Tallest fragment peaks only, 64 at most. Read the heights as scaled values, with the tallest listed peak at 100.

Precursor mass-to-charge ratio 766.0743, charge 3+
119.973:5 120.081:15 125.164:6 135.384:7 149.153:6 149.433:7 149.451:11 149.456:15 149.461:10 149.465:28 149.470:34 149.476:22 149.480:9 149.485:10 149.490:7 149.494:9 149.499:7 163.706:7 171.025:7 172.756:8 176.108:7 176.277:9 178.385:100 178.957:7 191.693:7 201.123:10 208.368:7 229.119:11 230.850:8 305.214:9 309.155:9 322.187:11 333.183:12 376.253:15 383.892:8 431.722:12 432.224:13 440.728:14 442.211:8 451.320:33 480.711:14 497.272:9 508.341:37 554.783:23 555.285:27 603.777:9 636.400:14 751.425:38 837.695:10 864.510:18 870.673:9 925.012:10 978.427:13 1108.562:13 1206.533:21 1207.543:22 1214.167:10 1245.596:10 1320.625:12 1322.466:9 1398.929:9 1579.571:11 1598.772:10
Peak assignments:
* 751.425 = y4
* 508.341 = y2
* 451.320 = y1
* 1207.543 = b8 M+1
* 1206.533 = b8
* 864.510 = y5
* 376.253 = b1
* 636.400 = y3
* 978.427 = b6
* 1108.562 = b8-H3PO4
* 305.214 = cleaved tag
Best candidate: (tmtpro)-AYS(ph)GSQIDILIDQGK(tmtpro)
Confidence: good
Other contenders: (tmtpro)-AYSGS(ph)QIDILIDQGK(tmtpro) (speculative)
Same sequence; the site is what is uncertain.
Modifications: a TMTpro tag on the N-terminus, phosphorylation on S3 and a TMTpro tag on K15
Chemical formula: C86[13C]14H165N20[15N]4O34P
Explained intensity: 26%
Source protein: S-formylglutathione hydrolase (Esd, Q9R0P3)

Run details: Organism of origin: Mus musculus. Proteins were cut into peptides with Lys-C. Fragmentation type: HCD.